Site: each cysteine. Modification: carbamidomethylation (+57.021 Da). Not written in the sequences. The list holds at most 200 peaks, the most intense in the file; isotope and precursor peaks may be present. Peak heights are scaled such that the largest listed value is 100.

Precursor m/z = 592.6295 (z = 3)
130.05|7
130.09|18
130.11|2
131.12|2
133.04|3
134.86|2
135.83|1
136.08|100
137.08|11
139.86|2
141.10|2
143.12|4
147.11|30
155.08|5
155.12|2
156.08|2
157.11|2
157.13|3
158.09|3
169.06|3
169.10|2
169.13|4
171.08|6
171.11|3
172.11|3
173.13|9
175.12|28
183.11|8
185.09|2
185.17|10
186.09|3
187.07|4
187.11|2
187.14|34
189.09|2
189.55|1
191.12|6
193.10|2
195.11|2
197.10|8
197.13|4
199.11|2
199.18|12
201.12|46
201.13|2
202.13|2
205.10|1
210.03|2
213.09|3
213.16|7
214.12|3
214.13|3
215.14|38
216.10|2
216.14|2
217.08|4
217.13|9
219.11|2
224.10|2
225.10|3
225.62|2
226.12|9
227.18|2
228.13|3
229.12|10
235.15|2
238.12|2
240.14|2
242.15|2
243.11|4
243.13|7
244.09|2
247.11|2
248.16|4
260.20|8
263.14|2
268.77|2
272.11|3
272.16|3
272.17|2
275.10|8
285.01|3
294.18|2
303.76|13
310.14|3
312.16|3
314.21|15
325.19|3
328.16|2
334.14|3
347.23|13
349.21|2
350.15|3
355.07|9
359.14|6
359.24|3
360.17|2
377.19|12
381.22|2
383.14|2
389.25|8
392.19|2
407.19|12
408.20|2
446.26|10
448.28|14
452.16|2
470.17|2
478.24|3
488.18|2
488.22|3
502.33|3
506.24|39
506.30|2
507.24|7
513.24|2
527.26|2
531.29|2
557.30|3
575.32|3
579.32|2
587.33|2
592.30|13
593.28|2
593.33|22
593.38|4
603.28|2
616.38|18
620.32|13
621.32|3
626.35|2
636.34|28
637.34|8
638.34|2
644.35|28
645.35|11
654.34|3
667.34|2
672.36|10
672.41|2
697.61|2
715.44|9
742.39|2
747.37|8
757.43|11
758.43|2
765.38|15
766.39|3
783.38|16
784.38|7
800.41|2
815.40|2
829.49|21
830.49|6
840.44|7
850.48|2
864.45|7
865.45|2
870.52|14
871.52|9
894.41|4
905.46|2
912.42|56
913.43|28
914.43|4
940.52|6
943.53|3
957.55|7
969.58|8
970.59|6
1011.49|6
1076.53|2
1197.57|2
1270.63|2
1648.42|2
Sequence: SLLRFSCEM[+15.9949]GYQLR (90%)
Elemental formula: C76H122N22O23S2
Error: +9.7 ppm
Explained intensity: 31%
Cleavages seen: 7 of 13
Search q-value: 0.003
Protein's organism: Equus caballus
Identified fragments:
ion	m/z
imm C(cam)	133.04
imm Y	136.08
imm Y isotope	137.08
y1-H2O	157.11
y1-NH3	158.09
a2	173.13
y1	175.12
b2-H2O	183.11
b2	201.12
b2 isotope	202.13
b3	314.21
y6++	392.19
y11+++	488.22
y4	579.32
y5	636.34
y5 isotope	637.34
y5 2nd isotope	638.34
y6	783.38
b7	864.45
b7 isotope	865.45
y7-H2O	894.41
y7	912.42
y7 isotope	913.43
y7 2nd isotope	914.43

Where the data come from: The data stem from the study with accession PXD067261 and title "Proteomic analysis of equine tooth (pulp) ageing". The biological source of the sample is Equus caballus. Sample conditions: material: dental pulp of cheek tooth; extract: guanidine hydrochloride extract. Enzyme used for proteolysis: trypsin. Data were collected on Q Exactive HF.